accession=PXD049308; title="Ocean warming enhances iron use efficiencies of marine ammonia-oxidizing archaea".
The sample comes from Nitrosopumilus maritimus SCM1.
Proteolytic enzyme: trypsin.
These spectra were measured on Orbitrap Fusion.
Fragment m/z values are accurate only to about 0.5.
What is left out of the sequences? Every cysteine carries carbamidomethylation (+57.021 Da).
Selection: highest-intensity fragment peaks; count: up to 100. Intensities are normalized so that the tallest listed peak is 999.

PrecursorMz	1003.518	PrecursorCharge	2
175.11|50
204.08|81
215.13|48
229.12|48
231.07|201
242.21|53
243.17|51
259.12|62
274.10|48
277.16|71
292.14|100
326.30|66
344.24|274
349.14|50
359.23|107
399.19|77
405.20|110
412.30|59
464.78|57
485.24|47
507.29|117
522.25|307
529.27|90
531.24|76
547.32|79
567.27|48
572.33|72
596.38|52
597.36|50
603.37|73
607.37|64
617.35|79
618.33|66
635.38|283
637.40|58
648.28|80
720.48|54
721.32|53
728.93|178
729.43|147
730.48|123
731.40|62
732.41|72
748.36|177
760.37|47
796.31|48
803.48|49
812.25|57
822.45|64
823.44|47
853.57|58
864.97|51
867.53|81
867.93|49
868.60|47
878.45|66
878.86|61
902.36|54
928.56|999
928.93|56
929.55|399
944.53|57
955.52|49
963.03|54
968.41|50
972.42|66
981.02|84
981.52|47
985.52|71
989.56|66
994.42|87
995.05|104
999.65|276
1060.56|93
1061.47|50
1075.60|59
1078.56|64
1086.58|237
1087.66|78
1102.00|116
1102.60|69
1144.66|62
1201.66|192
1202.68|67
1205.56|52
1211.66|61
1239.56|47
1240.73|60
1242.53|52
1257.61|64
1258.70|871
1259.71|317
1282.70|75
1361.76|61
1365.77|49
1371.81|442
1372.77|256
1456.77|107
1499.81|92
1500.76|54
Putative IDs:
  TEIYQLGDSAPPVIYSRP - secure, 99%
Mods: none
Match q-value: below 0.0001
Peak assignments: b2 (231.07), b3-H2O (326.30), b3 (344.24), y3 (359.23), b4 (507.29), y4 (522.25), a5 (607.37), b5 or y5 (635.38), a6 (720.48), b6 (748.36), y8 (928.56), y9-H2O (981.52), b9-H2O (989.56), prec-H2O^2 (994.42), y9 (999.65), b10-H2O (1060.56), b10 (1078.56), y10 (1086.58), y10 isotope (1087.66), y11 (1201.66), y11 isotope (1202.68), y12-H2O (1240.73), y12 (1258.70), y12 isotope (1259.71), y13 (1371.81), y13 isotope (1372.77), a14 (1456.77), y14 (1499.81), y14 isotope (1500.76)